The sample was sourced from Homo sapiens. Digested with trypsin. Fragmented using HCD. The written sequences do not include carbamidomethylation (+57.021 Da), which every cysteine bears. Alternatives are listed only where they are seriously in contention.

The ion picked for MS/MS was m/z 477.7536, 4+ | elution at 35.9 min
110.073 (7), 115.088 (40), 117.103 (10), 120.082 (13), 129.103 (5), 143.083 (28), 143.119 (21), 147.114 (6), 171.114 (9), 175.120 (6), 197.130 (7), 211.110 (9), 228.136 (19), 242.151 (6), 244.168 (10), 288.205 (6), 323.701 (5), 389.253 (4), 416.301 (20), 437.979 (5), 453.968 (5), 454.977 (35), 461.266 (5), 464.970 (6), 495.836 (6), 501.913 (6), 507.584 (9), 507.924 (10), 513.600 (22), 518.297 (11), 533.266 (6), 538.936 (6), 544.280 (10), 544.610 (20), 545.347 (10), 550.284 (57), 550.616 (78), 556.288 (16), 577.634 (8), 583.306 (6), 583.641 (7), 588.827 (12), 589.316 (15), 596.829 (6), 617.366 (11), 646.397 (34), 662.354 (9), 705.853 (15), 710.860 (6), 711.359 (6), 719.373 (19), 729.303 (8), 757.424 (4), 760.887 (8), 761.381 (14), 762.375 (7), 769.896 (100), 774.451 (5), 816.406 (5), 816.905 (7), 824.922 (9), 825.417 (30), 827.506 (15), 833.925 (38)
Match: AAVQTNMRDFQTELRK
Assignment confidence: firm
PTMs: none; Molecular formula: C80H134N26O26S; Calculated mass: 1906.9683 Da; Mass error: +8.9 ppm; Backbone bonds with an ion: 12 of 15; Source protein: Ubiquitin-associated domain-containing protein 1 (UBAC1, Q9BSL1); Species: Homo sapiens; Order not fixed by the main ion series: R8-D9, L14-R15
Fragment ions: y12^2 at 769.896, a2 at 115.088, y13^2 at 833.925, y5 at 646.397, y13-NH3^2 at 825.417, b2 at 143.083, y12^3 at 513.600, internal AV-CO at 143.119, y3 at 416.301, internal VQ at 228.136, y11^2 at 719.373, y13^3 at 556.288, y14^3 at 589.316, y12-NH3^2 at 761.381, imm F at 120.082, y4 at 545.347, y10^2 at 662.354, y13-H2O^2 at 824.922, internal AV at 171.114, y12-H2O^2 at 760.887, y9^2 at 596.829, b3 at 242.151, y11-NH3^2 isotope at 711.359, y1 at 147.114, y11-NH3^2 at 710.860, y6 at 774.451, y7^2 at 461.266, y1-H2O at 129.103, y5^2 at 323.701, y6-NH3 at 757.424